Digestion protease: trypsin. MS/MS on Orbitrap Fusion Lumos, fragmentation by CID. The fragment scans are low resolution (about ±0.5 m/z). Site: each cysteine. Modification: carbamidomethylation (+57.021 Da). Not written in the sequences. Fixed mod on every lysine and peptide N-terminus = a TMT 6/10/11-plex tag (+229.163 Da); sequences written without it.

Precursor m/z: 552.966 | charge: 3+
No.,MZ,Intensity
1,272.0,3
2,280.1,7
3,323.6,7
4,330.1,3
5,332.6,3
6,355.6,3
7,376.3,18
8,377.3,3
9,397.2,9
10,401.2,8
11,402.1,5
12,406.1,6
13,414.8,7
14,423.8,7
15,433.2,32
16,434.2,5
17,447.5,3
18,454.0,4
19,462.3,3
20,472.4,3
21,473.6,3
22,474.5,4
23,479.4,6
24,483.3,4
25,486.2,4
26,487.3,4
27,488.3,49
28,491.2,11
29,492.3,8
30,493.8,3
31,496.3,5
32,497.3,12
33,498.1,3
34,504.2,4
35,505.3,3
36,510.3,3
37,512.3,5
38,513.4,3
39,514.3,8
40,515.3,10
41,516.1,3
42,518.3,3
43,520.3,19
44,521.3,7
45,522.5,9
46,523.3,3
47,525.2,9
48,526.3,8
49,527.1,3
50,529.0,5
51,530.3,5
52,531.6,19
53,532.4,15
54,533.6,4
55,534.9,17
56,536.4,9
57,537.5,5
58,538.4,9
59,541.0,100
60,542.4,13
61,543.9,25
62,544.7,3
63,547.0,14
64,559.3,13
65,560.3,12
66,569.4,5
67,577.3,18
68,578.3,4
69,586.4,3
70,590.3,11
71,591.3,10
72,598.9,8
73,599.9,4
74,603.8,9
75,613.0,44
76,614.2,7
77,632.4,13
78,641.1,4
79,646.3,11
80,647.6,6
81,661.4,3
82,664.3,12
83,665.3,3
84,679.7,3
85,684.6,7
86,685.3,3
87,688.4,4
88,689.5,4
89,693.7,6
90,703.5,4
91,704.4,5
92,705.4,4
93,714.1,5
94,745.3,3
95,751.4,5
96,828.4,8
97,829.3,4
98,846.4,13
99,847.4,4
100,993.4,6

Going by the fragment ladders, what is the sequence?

Precursor m/z 552.966, charge 3+, neutral mass 1655.876 Da.

The y series is read from the C-terminus and starts from water plus a proton (19.018):
y1 376.3: +357.3 = K(+229.16)
y2 433.2: +56.9 = G
y3 520.3: +87.1 = S
y4 577.3: +57.0 = G
y5 664.3: +87.0 = S
From the final y ion to the full peptide (MH+): 992.6 = a gap (residues unknown)

b series (read from the N-terminus; start 1.007, a proton):
b ion 559.3: +558.3 = a gap (residues unknown)
b ion 688.4: +129.1 = E
b ion 745.3: +56.9 = G
b ion 846.4: +101.1 = T
b ion 993.4: +147.0 = F

Reading, N- to C-terminus: [gap 558.3]EGTFSGSGK (unresolved stretches are given as masses).

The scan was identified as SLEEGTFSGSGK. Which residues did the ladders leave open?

558.3 Da is [TMT6plex]-SLE, whose residues add up to 558.322.
The whole peptide comes to 1655.877 Da, against 1655.876 measured.

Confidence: 99%
Peaks accounted for:
  376.3 y1
  433.2 y2
  520.3 y3
  577.3 y4
  664.3 y5
  559.3 b3
  688.4 b4
  745.3 b5
  846.4 b6
  993.4 b7
  497.3 b7 2+
  541.0 b8 2+
  613.0 b10 2+
  646.3 y5-H2O
  397.2 y6-H2O 2+
  828.4 b6-H2O
  488.3 b7-H2O 2+
  603.8 b10-H2O 2+
  632.4 b11-H2O 2+
  547.0 p-H2O 3+
  377.3 y1 M+1
  434.2 y2 M+1
  521.3 y3 M+1
  578.3 y4 M+1
  665.3 y5 M+1
  829.3 b6-H2O M+1
  847.4 b6 M+1